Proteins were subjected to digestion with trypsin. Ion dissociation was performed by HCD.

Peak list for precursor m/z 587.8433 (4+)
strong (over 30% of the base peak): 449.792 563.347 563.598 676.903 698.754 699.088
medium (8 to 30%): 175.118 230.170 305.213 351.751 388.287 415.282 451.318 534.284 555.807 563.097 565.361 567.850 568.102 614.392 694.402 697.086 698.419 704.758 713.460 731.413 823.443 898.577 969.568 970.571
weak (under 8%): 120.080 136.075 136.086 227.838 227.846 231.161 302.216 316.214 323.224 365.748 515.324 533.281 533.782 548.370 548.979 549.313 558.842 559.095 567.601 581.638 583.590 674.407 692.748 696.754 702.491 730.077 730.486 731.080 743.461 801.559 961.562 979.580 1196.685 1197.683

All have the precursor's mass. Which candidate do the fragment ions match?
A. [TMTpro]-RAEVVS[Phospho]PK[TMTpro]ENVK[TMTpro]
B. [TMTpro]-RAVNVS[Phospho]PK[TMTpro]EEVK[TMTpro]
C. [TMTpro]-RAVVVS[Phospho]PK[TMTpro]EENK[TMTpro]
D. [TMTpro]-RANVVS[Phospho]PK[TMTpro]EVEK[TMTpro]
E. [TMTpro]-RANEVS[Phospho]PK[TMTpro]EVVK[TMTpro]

The answer is C. The counts of b and y ions that match are 2 for A, 3 for B, 10 for C, 2 for D and 2 for E.

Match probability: 0.99
Peak identities: precursor-H3PO4⁴⁺ (563.347); precursor-H3PO4⁴⁺ 13C (563.598); b6-H3PO4²⁺ (449.792); y6²⁺ (676.903); y1 (451.318); cleaved tag (305.213); b3-NH3 (614.392); b6-H3PO4 (898.577); y2 (565.361); b4-NH3 (713.460); b5²⁺ (415.282); y3 (694.402); y4 (823.443); b4 (730.486); b2-NH3 (515.324); b4²⁺ (365.748); b1²⁺ (231.161); b3²⁺ (316.214); a4 (702.491); precursor-NH3⁴⁺ (583.590)